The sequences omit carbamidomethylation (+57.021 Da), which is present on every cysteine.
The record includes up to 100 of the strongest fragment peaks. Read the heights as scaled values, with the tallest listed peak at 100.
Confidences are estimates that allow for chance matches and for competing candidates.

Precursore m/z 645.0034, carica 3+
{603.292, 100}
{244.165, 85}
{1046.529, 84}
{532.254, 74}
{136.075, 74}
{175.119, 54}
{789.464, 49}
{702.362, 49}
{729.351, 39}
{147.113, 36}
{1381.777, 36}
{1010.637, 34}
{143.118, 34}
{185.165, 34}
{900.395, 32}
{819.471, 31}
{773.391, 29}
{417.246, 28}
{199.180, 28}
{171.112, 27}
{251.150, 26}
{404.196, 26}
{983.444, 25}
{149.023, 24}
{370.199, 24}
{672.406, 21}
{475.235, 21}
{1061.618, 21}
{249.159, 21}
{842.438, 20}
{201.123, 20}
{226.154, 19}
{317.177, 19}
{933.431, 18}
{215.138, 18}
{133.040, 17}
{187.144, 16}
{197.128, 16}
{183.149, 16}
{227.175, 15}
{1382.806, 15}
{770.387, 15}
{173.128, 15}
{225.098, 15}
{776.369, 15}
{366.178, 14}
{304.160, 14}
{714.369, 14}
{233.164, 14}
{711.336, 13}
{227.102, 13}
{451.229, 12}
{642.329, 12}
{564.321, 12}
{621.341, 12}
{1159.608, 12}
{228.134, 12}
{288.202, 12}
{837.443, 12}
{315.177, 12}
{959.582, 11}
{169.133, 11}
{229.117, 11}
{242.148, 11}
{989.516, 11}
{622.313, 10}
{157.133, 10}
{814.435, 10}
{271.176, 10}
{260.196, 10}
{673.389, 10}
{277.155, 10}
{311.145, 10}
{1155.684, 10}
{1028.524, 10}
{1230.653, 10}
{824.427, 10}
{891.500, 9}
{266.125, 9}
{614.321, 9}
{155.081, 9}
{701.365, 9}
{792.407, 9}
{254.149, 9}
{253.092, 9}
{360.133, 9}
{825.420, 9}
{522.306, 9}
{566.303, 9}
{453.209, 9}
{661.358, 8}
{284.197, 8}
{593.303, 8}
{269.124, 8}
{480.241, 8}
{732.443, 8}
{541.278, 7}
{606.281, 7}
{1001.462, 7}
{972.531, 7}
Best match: HLHSFYDTLFGQNLLK, probability 99%
Modifications: none; Calculated monoisotopic mass: 1931.9894 Da; Share of listed intensity explained: 23%; Bond coverage: 12 of 15; Residues the ladder does not order: H1-L2, Y6-D7, G11-Q12
Peak labels: imm Y at 136.075, y1 at 147.113, y3^2+ at 187.144, b4-H2O^2+ at 229.117, y4^2+ at 244.165, b2 at 251.150, y2 at 260.196, b3-H2O at 370.199, b4 at 475.235, y10-NH3^2+ at 566.303, b5 at 622.313, y6 at 672.406, y13^2+ at 773.391, y7 at 819.471, b7 at 900.395, b8-H2O at 983.444, b8 at 1001.462
Probable co-eluting peptide: LYIDHSLFGIAVAGACPK [z=3] - b2 at 277.155, y3 at 404.196, y5 at 532.254, y6 at 603.292, y7 at 702.362, b6 at 729.351, b7 at 842.438, b9 at 1046.529, b10 at 1159.608, b11 at 1230.653

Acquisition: The sample is from Schistosoma mansoni. The study maps the proteins of the esophagus and gut of adult Schistosoma mansoni to find vaccine candidates targeted by protective immunity. Dissected esophageal fragments and male heads were compared by shotgun proteomics with the posterior third of the male body, used as a reference proteome for relative quantification. Conditions of this sample: material: male head; time: adult, 45 days after mouse infection; sex: male. Protease: trypsin.